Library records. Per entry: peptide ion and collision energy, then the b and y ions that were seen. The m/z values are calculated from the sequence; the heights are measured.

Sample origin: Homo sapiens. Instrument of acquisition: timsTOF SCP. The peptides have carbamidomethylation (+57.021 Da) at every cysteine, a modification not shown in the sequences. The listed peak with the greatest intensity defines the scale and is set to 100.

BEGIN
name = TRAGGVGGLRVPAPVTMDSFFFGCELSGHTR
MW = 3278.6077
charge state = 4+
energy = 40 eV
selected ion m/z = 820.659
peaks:
276.167 [16] "y2"
300.167 [44] "b7^2"
335.685 [41] "y6^2"
386.215 [54] "b4"
400.206 [41] "y7^2"
413.226 [6] "y3"
463.270 [46] "b10^2"
470.247 [54] "y4"
480.222 [39] "y8^2"
508.733 [35] "y9^2"
512.804 [51] "b11^2"
542.305 [46] "b6"
557.279 [45] "y5"
582.267 [50] "y10^2"
596.849 [67] "b13^2"
655.801 [19] "y11^2"
656.347 [15] "b8"
670.363 [37] "y6"
694.910 [100] "b15^2"
729.335 [48] "y12^2"
745.434 [52] "b16^2"
769.432 [7] "b9"
799.406 [32] "y7"
810.954 [41] "b17^2"
868.467 [56] "b18^2"
895.885 [52] "y15^2"
911.983 [32] "b19^2"
959.436 [27] "y8"
985.517 [25] "b20^2"
1016.458 [12] "y9"
1059.052 [23] "b21^2"
1132.586 [48] "b22^2"
1163.526 [50] "y10"
END

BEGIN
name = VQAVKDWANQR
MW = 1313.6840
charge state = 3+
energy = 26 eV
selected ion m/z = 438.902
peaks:
299.171 [20] "b3"
303.178 [17] "y2"
321.184 [18] "b6^2"
417.220 [100] "y3"
459.233 [41] "y7^2"
488.258 [22] "y4"
508.767 [51] "y8^2"
544.286 [34] "y9^2"
608.315 [30] "y10^2"
674.337 [48] "y5"
789.364 [37] "y6"
917.459 [30] "y7"
END

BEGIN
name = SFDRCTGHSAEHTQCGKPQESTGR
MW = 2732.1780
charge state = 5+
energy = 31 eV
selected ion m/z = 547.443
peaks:
333.188 [50] "y3"
387.691 [57] "y7^2"
420.220 [49] "y4"
480.249 [100] "y9^2"
506.236 [53] "b4"
549.263 [64] "y5"
560.264 [50] "y10^2"
677.321 [52] "y6"
743.347 [64] "y13^2"
774.374 [48] "y7"
824.336 [55] "b7"
902.469 [66] "y8"
1614.671 [9] "b14"
END

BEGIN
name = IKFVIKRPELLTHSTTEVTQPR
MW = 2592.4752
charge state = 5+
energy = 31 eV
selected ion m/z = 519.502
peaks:
251.143 [75] "y4^2"
272.172 [100] "y2"
365.198 [92] "y6^2"
389.255 [38] "b3"
400.230 [53] "y3"
501.278 [46] "y4"
600.346 [81] "y5"
729.389 [98] "y6"
END

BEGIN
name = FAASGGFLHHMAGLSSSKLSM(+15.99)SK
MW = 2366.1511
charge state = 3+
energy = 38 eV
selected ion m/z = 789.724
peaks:
219.113 [48] "b2"
234.145 [63] "y2"
290.150 [44] "b3"
355.199 [52] "y6^2"
381.180 [35] "y3"
434.203 [7] "b5"
442.231 [76] "y8^2"
468.212 [43] "y4"
485.747 [42] "y9^2"
491.225 [43] "b6"
513.251 [74] "b10^2"
542.289 [57] "y10^2"
581.296 [64] "y5"
614.290 [49] "b12^2"
638.293 [75] "b7"
642.801 [65] "b13^2"
671.839 [52] "y13^2"
699.343 [100] "b14^2"
742.859 [16] "b15^2"
796.423 [23] "y7"
808.898 [32] "y15^2"
865.440 [44] "y16^2"
883.455 [60] "y8"
888.436 [19] "b9"
938.974 [60] "y17^2"
970.487 [48] "y9"
995.995 [52] "y19^2"
1039.511 [51] "y20^2"
1075.030 [18] "y21^2"
1110.549 [77] "y22^2"
1211.630 [39] "y12"
END

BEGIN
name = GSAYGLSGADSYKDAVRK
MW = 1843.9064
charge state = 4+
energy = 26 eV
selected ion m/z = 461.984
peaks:
216.098 [48] "b3"
483.772 [41] "y8^2"
588.346 [100] "y5"
605.315 [59] "y11^2"
648.831 [96] "y12^2"
716.441 [31] "y6"
733.884 [59] "y14^2"
END

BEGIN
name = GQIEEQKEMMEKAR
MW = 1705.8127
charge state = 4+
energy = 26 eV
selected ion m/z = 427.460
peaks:
246.156 [55] "y2"
317.671 [64] "y5^2"
374.251 [8] "y3"
383.191 [100] "y6^2"
428.214 [46] "b4"
447.712 [50] "y7^2"
471.730 [54] "b8^2"
503.294 [60] "y4"
511.760 [17] "y8^2"
537.250 [16] "b9^2"
557.257 [64] "b5"
575.789 [56] "y9^2"
634.334 [94] "y5"
640.310 [46] "y10^2"
704.832 [39] "y11^2"
765.375 [40] "y6"
894.417 [40] "y7"
1022.512 [7] "y8"
END

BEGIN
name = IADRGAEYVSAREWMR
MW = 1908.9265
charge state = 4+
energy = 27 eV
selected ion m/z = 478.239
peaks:
424.713 [76] "y6^2"
456.257 [78] "b4"
468.229 [66] "y7^2"
488.248 [51] "b9^2"
492.239 [23] "y3"
513.278 [78] "b5"
517.764 [58] "y8^2"
584.315 [65] "b6"
599.295 [68] "y9^2"
621.281 [46] "y4"
663.817 [69] "y10^2"
713.358 [77] "b7"
727.846 [100] "y12^2"
END

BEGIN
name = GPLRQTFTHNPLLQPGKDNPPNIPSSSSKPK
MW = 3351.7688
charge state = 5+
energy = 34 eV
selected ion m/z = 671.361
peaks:
244.166 [51] "y2"
268.166 [63] "b3"
372.261 [30] "y3"
409.224 [56] "y8^2"
519.778 [97] "b9^2"
546.325 [84] "y5"
576.799 [90] "b10^2"
625.325 [64] "b11^2"
633.357 [85] "y6"
681.867 [70] "b12^2"
720.389 [73] "y7"
738.410 [98] "b13^2"
798.423 [50] "y15^2"
800.441 [9] "b7"
802.439 [77] "b14^2"
817.441 [100] "y8"
875.460 [49] "y17^2"
901.489 [40] "b8"
930.525 [18] "y9"
1001.037 [70] "b18^2"
1038.548 [8] "b9"
1052.573 [82] "y20^2"
1058.058 [33] "b19^2"
END

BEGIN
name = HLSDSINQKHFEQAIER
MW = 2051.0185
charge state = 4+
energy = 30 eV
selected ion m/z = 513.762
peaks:
251.150 [46] "b2"
304.162 [23] "y2"
338.182 [27] "b3"
417.246 [41] "y3"
448.217 [20] "b8^2"
453.209 [22] "b4"
488.283 [100] "y4"
512.265 [16] "b9^2"
515.259 [55] "y8^2"
540.241 [60] "b5"
579.307 [16] "y9^2"
580.794 [46] "b10^2"
616.341 [58] "y5"
643.336 [29] "y10^2"
653.325 [18] "b6"
654.328 [22] "b11^2"
700.357 [23] "y11^2"
718.849 [28] "b12^2"
745.384 [29] "y6"
756.900 [17] "y12^2"
767.368 [27] "b7"
800.416 [4] "y13^2"
818.397 [38] "b14^2"
892.452 [9] "y7"
895.427 [20] "b8"
1023.522 [19] "b9"
1029.511 [24] "y8"
END

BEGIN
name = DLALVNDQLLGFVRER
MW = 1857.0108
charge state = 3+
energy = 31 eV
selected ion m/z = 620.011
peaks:
229.118 [51] "b2"
300.155 [27] "b3"
413.239 [28] "b4"
559.327 [37] "y9^2"
559.331 [30] "y4"
616.841 [33] "y10^2"
673.862 [16] "y11^2"
706.399 [11] "y5"
723.397 [100] "y12^2"
741.378 [17] "b7"
763.421 [22] "y6"
779.939 [65] "y13^2"
815.457 [74] "y14^2"
876.505 [5] "y7"
END

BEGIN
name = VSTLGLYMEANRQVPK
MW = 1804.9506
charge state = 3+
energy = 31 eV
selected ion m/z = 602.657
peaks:
244.166 [83] "y2"
536.782 [72] "y9^2"
618.314 [81] "y10^2"
668.340 [100] "b12^2"
674.856 [81] "y11^2"
703.366 [88] "y12^2"
741.437 [44] "y6"
759.909 [84] "y13^2"
810.432 [27] "y14^2"
812.474 [57] "y7"
853.948 [41] "y15^2"
941.516 [35] "y8"
994.491 [51] "b9"
1072.557 [21] "y9"
END

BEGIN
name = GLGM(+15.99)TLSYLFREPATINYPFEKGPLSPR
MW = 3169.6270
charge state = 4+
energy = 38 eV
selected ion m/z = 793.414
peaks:
228.134 [20] "b3"
359.204 [40] "y3"
375.170 [30] "b4"
377.732 [36] "y7^2"
476.217 [36] "b5"
564.314 [100] "y10^2"
569.341 [38] "y5"
626.362 [50] "y6"
645.846 [49] "y11^2"
692.850 [41] "b12^2"
754.457 [34] "y7"
809.933 [27] "y14^2"
883.500 [12] "y8"
893.978 [26] "y16^2"
940.982 [52] "b17^2"
1127.621 [25] "y10"
END